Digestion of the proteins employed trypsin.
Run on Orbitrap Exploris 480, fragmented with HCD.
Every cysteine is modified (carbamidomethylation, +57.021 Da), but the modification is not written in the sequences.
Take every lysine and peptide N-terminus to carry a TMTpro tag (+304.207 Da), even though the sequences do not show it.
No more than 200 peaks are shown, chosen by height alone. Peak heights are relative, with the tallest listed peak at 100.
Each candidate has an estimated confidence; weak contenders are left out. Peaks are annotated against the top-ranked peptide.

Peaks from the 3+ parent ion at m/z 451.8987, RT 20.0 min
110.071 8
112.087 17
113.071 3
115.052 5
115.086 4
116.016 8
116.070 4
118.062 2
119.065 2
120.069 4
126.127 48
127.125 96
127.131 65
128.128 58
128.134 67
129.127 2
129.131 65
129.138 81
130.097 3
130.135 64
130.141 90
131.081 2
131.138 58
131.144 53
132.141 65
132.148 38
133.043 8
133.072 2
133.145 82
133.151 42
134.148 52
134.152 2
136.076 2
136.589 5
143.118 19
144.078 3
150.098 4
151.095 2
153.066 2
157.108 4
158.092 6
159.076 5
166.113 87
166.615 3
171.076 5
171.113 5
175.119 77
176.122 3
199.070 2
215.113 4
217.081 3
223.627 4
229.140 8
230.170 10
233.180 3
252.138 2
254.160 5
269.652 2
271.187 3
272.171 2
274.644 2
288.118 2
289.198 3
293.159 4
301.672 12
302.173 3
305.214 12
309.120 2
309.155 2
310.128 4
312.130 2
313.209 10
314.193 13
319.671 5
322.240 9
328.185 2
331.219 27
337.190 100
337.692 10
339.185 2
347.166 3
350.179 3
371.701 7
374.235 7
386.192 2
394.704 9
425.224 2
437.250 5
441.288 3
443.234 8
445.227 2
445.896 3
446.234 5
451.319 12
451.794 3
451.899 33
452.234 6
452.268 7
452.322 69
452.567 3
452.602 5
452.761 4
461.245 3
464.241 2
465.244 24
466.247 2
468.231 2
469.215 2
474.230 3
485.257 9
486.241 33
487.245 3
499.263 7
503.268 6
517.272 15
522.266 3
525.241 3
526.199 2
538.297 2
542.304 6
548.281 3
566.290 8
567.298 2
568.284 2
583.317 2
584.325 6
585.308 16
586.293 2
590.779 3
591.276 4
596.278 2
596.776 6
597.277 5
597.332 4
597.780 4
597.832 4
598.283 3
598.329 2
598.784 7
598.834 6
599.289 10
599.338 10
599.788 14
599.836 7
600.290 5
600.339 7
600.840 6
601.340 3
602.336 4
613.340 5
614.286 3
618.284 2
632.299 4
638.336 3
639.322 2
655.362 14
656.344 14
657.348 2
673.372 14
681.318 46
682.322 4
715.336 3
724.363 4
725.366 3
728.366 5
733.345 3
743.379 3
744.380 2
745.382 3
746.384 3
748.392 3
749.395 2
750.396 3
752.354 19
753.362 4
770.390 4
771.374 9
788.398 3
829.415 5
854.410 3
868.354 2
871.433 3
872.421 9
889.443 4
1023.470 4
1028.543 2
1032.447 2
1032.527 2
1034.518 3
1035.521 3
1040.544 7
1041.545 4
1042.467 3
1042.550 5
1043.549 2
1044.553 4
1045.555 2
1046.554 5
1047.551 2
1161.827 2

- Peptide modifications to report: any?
  No, there is none to report.

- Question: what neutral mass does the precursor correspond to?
  Evaluating 3 × (m/z − 1.00728) gives 1352.674 Da.

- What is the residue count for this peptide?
  It has 9 residues.

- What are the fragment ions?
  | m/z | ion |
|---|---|
| 175.119 | y1 |
| 331.219 | y2 |
| 166.113 | y2 2+ |
| 223.627 | y3 2+ |
| 503.268 | y4 |
| 252.138 | y4 2+ |
| 602.336 | y5 |
| 301.672 | y5 2+ |
| 673.372 | y6 |
| 337.190 | y6 2+ |
| 788.398 | y7 |
| 394.704 | y7 2+ |
| 889.443 | y8 |
| 445.227 | y8 2+ |
| 465.244 | b1 |
| 566.290 | b2 |
| 681.318 | b3 |
| 752.354 | b4 |
| 1023.470 | b7 |
| 157.108 | y1-H2O |
| 158.092 | y1-NH3 |
| 313.209 | y2-H2O |
| 314.193 | y2-NH3 |
| 215.113 | y3-NH3 2+ |
| 485.257 | y4-H2O |
| 486.241 | y4-NH3 |
| 584.325 | y5-H2O |
| 585.308 | y5-NH3 |
| 293.159 | y5-NH3 2+ |
| 655.362 | y6-H2O |
| 656.344 | y6-NH3 |
| 328.185 | y6-H2O 2+ |
| 770.390 | y7-H2O |
| 771.374 | y7-NH3 |
| 386.192 | y7-NH3 2+ |
| 871.433 | y8-H2O |
| 872.421 | y8-NH3 |
| 548.281 | b2-H2O |
| 437.250 | a1 |
| 538.297 | a2 |
| 724.363 | a4 |
| 445.896 | p-H2O 3+ |
| 451.899 | p 3+ |
| 143.118 | internal-AV-CO |
| 171.113 | internal-AV |
| 199.070 | internal-TD-H2O |
| 217.081 | internal-TD |
| 288.118 | internal-TDA |
| 112.087 | R-NH3 immonium |
| 133.043 | C(cam) immonium |
| 305.214 | whole tag |
| 126.127 | tag reporter |
| 127.125 | tag reporter |
| 127.131 | tag reporter |
| 128.128 | tag reporter |
| 128.134 | tag reporter |
| 129.127 | tag reporter |
| 129.131 | tag reporter |
| 129.138 | tag reporter |
| 130.135 | tag reporter |
| 130.141 | tag reporter |
| 131.138 | tag reporter |
| 131.144 | tag reporter |
| 132.141 | tag reporter |
| 132.148 | tag reporter |
| 133.145 | tag reporter |
| 133.151 | tag reporter |
| 134.148 | tag reporter |
| 134.152 | tag reporter |
| 166.615 | y2 2+ iso1 |
| 176.122 | y1 iso1 |
| 302.173 | y5 2+ iso1 |
| 337.692 | y6 2+ iso1 |
| 452.234 | p 3+ iso1 |
| 452.567 | p 3+ iso2 |
| 466.247 | b1 iso1 |
| 487.245 | y4-NH3 iso1 |
| 567.298 | b2 iso1 |
| 657.348 | y6-NH3 iso1 |
| 682.322 | b3 iso1 |
| 725.366 | a4 iso1 |
| 753.362 | b4 iso1 |

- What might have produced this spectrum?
  CTDAVGDRR [firm, 99%]

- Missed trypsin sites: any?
  The peptide has 1, after R8.

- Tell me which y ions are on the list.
  y1, y2, y3, y4, y5, y6, y7 and y8.